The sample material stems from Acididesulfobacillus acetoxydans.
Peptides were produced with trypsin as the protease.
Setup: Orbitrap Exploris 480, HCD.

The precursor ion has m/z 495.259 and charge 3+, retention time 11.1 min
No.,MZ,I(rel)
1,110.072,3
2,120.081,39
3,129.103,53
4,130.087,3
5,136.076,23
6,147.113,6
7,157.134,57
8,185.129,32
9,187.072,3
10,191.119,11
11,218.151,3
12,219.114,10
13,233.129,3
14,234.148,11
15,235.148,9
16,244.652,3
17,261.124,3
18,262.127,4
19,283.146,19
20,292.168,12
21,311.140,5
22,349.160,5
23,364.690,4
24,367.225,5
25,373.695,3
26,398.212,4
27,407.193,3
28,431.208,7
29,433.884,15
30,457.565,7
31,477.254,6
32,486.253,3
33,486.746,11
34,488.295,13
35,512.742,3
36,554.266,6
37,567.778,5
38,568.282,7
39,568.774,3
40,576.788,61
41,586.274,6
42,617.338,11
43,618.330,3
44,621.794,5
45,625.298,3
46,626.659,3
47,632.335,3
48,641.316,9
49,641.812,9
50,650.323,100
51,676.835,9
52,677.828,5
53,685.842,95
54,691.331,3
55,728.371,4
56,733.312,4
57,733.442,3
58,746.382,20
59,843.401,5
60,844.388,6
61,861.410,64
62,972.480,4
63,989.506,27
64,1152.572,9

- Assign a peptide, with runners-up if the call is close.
  LAFYKDEENRAK
Reliability: 99%

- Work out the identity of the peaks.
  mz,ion
120.081,imm(F)
129.103,y1-H2O
130.087,y1-NH3
136.076,imm(Y)
147.113,y1
157.134,a2
185.129,b2
191.119,AF-CO internal
218.151,y2
219.114,AF internal
244.652,y4++
283.146,FY-CO internal
292.168,YK internal
311.140,FY internal
364.690,y6-H2O++
373.695,y6++
407.193,YKD internal
431.208,y7++
433.884,y10+++
457.565,y11+++
477.254,b4-H2O
486.253,y8-H2O++
486.746,y8-NH3++
488.295,y4
554.266,FYKD internal
567.778,y9-H2O++
576.788,y9++
617.338,y5
625.298,b10-NH3++
641.316,y10-H2O++
641.812,y10-NH3++
650.323,y10++
676.835,y11-H2O++
685.842,y11++
728.371,y6-H2O
746.382,y6
843.401,y7-H2O
844.388,y7-NH3
861.410,y7
972.480,y8-NH3
989.506,y8
1152.572,y9